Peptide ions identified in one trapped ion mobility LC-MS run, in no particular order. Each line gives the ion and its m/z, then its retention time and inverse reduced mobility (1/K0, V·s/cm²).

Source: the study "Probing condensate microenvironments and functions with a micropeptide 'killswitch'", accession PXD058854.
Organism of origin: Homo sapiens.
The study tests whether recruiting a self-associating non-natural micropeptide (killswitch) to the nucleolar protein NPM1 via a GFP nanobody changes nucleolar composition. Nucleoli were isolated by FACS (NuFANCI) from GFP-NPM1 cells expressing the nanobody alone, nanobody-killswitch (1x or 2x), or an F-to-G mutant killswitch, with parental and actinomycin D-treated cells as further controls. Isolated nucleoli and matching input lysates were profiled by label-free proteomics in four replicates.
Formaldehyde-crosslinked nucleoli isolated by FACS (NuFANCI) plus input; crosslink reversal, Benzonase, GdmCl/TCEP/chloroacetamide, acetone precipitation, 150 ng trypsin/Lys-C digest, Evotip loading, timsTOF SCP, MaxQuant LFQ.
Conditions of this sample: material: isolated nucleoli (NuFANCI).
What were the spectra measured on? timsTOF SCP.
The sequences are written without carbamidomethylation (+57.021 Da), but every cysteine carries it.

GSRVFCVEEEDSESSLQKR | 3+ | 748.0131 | 23.5 min | 0.969
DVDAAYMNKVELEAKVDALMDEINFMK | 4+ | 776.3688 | 61.5 min | 0.995
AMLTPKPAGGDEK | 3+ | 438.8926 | 15.5 min | 0.783
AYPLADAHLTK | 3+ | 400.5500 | 25.3 min | 0.730
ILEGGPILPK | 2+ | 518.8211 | 34.2 min | 0.863
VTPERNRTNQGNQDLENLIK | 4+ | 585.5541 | 27.4 min | 0.827
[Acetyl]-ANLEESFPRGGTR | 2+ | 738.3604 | 30.4 min | 0.999
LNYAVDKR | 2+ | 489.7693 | 13.9 min | 0.814
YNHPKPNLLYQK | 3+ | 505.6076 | 18.7 min | 0.808
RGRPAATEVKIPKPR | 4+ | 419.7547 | 15.4 min | 0.782
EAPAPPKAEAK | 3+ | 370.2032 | 11.6 min | 0.737
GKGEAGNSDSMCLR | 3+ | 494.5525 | 14.3 min | 0.750
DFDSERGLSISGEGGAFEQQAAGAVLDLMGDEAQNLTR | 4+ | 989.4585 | 62.7 min | 1.207
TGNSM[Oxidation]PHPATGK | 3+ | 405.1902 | 10.5 min | 0.721
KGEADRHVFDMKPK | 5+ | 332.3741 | 14.7 min | 0.665
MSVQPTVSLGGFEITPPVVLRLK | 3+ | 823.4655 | 58.8 min | 1.029
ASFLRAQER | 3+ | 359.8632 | 16.4 min | 0.678
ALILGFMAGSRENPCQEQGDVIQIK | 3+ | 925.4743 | 48.0 min | 1.083
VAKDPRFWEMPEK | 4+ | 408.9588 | 29.0 min | 0.706
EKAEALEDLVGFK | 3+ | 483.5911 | 40.2 min | 0.736
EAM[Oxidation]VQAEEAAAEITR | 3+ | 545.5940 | 36.8 min | 0.812
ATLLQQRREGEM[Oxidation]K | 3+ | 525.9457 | 15.0 min | 0.771
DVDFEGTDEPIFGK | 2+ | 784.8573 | 40.7 min | 1.009
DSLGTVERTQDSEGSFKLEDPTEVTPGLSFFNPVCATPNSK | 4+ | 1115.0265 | 52.1 min | 0.974
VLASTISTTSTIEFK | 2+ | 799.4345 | 38.3 min | 1.040
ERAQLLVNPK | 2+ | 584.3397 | 20.2 min | 0.914
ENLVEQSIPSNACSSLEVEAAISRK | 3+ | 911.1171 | 41.3 min | 1.100
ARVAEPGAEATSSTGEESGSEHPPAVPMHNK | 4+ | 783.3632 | 19.1 min | 0.958
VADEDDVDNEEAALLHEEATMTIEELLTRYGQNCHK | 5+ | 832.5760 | 60.1 min | 1.005
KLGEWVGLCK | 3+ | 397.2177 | 30.7 min | 0.679
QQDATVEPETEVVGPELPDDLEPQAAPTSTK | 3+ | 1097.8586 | 42.9 min | 1.076
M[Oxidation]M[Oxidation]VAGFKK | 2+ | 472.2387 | 19.8 min | 0.785
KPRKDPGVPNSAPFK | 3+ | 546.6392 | 15.8 min | 0.774
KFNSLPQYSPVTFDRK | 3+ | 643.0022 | 33.0 min | 0.912
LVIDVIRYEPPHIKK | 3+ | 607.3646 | 36.2 min | 0.814
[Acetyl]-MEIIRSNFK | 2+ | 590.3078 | 42.6 min | 0.913
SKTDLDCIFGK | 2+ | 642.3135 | 32.3 min | 0.954
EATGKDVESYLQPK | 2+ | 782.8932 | 26.4 min | 1.095